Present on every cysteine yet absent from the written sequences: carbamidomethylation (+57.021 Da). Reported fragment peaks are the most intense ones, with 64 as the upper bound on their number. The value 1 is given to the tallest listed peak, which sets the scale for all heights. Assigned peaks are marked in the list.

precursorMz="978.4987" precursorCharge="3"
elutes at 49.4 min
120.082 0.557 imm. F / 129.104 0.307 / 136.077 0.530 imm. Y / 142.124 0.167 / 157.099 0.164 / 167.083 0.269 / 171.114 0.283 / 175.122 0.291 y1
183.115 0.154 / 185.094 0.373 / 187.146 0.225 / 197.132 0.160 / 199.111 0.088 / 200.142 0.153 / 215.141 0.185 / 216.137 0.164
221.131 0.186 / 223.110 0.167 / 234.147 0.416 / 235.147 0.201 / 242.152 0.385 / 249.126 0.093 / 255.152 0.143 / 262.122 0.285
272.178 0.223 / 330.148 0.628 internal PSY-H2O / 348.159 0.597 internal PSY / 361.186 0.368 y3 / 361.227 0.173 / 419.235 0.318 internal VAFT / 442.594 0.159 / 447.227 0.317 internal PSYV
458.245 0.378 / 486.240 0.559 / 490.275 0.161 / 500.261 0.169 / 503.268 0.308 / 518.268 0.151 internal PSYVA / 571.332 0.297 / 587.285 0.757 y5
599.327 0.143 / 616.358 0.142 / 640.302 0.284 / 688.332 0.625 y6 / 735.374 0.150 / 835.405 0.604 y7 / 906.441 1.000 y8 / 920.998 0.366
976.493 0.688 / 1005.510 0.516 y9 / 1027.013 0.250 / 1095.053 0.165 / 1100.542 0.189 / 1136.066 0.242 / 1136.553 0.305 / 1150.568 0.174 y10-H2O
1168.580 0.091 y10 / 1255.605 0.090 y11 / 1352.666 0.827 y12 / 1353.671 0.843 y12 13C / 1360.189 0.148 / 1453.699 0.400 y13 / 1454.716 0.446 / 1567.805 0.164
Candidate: RVEIIANDQ(deam)GNRITPSYVAFTPEGER
Posterior probability: 0.30
Runners-up: RVEIIAN(deam)DQGNRITPSYVAFTPEGER (prob. 0.25); RVEIIANDQGNRITPSYVAFTPEGER via the M+1 peak (prob. 0.20); RVEIIANDQGN(deam)RITPSYVAFTPEGER (prob. 0.05)
Neutral mass: 2932.474 Da

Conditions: Species of origin: Homo sapiens. Fragmentation mode: HCD.